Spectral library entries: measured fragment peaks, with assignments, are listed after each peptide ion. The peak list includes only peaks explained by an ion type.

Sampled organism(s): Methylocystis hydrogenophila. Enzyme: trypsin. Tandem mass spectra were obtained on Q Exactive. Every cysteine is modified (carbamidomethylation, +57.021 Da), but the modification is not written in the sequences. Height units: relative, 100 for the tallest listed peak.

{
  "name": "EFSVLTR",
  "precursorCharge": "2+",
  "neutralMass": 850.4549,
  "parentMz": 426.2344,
  "ions": [[60.05, 13, "S immonium"], [72.08, 57, "V immonium"], [84.05, 6, "E-H2O immonium"], [86.10, 15, "L/I immonium"], [102.06, 10, "a(1)"], [120.08, 35, "F immonium"], [158.09, 1, "y(1)-NH3"], [159.11, 27, "internal SV-CO"], [175.12, 21, "y(1)"], [187.11, 9, "internal SV"], [187.14, 1, "internal LT-CO"], [207.11, 3, "internal FS-CO"], [215.14, 4, "internal LT"], [235.11, 3, "internal FS"], [244.66, 2, "y(4)++"], [249.12, 45, "a(2)"], [259.11, 11, "b(2)-H2O"], [259.14, 5, "y(2)-NH3"], [276.17, 34, "y(2)"], [277.12, 5, "b(2)"], [346.14, 12, "b(3)-H2O"], [371.24, 3, "y(3)-H2O"], [372.22, 4, "y(3)-NH3"], [389.25, 100, "y(3)"], [445.21, 2, "b(4)-H2O"], [488.32, 21, "y(4)"], [557.34, 3, "y(5)-H2O"], [575.35, 69, "y(5)"], [722.42, 1, "y(6)"]]
}
Posterior probability: 99%

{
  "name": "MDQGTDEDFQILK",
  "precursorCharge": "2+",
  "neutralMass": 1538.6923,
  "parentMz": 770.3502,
  "ions": [[120.08, 29, "F immonium"], [129.10, 38, "y(1)-H2O"], [130.09, 26, "y(1)-NH3"], [147.11, 72, "y(1)"], [219.08, 27, "a(2)"], [242.15, 16, "internal QI"], [244.09, 22, "internal DQ"], [247.07, 42, "b(2)"], [260.20, 49, "y(2)"], [373.28, 28, "y(3)"], [375.13, 26, "b(3)"], [501.34, 17, "y(4)"], [638.31, 30, "y(11)-H2O++"], [648.41, 31, "y(5)"], [763.44, 32, "y(6)"], [892.48, 34, "y(7)"], [1007.50, 51, "y(8)"], [1108.55, 37, "y(9)"], [1165.57, 100, "y(10)"], [1276.60, 24, "y(11)-NH3"], [1408.67, 13, "y(12)"]]
}
Posterior probability: 99%